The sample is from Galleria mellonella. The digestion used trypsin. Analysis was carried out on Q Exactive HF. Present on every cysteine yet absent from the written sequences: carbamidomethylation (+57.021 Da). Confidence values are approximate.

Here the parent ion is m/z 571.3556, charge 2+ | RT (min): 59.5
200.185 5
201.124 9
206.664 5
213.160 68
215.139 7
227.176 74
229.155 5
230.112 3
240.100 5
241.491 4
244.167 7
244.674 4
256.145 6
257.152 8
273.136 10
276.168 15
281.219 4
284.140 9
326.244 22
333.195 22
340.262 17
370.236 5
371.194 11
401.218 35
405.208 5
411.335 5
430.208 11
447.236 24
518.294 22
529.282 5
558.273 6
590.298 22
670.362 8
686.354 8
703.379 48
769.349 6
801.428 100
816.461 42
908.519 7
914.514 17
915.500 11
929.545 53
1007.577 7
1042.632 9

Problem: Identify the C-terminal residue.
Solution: Lysine (K).

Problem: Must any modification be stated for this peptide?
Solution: Yes, it has methylation on E6.

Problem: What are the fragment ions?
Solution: 333.195 (y2), 447.236 (y3), 590.298 (y4), 703.379 (y5), 816.461 (y6), 929.545 (y7), 1042.632 (y8), 213.160 (b2), 326.244 (b3), 430.208 (y3-NH3), 686.354 (y5-NH3), 227.176 (internal-LL), 229.155 (internal-LE[Methyl]-CO), 257.152 (internal-LE[Methyl]), 340.262 (internal-LLL), 370.236 (internal-LLE[Methyl]), 371.194 (internal-LE[Methyl]N)

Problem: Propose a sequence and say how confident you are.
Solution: VLLLLE[Methyl]NWK
Confidence in the match: good, 90%

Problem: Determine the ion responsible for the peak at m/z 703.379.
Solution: mz=703.379; ion=y5; description=the last 5 residues (LENWK), charge 1+

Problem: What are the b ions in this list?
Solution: b2 and b3.

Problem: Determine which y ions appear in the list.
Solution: y2, y3, y4, y5, y6, y7 and y8.